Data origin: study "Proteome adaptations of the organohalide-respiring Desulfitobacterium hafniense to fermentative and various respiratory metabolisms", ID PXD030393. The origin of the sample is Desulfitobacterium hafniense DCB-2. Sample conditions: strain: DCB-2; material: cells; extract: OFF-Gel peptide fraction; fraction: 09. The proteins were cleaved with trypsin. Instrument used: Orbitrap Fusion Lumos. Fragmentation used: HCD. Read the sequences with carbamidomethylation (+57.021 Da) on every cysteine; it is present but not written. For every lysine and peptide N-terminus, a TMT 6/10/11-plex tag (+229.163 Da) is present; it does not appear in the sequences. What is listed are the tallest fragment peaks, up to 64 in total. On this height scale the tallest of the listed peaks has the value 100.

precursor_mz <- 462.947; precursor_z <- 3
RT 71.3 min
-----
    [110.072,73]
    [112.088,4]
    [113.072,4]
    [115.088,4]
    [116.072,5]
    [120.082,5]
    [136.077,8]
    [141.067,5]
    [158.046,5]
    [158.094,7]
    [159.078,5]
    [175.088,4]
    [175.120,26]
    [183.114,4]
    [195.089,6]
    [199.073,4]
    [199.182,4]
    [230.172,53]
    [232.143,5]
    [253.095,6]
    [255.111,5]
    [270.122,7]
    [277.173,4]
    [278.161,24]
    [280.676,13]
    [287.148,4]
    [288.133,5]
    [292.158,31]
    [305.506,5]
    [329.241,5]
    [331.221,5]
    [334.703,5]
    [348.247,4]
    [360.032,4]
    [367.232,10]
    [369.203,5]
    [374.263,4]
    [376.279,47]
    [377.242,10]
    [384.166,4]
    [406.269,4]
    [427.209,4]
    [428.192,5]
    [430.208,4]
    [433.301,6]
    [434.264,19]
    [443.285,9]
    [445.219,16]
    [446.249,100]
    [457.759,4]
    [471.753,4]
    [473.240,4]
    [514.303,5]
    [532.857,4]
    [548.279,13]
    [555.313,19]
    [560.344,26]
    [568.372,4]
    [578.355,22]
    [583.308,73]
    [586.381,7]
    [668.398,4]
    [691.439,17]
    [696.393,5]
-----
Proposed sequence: TDHLLW[Oxidation]K
ID confidence: fairly high
Runners-up: none found
Elemental formula: C59[13C]8H105N13[15N]2O16; Share of listed intensity explained: 59%; Protein match: Methyl-accepting chemotaxis sensory transducer (Dhaf_4430, B8FVN3); Organism: Desulfitobacterium hafniense; Measured neutral mass: 1385.819 Da; Order not shown by the fragments: none
Matched peaks: [(376.28, "y1"), (578.36, "y2"), (691.44, "y3"), (331.22, "b1"), (446.25, "b2"), (583.31, "b3"), (292.16, "b3++"), (696.39, "b4"), (560.34, "y2-H2O"), (555.31, "a3"), (668.40, "a4"), (253.10, "int. DH"), (110.07, "H immonium"), (230.17, "cleaved tag")]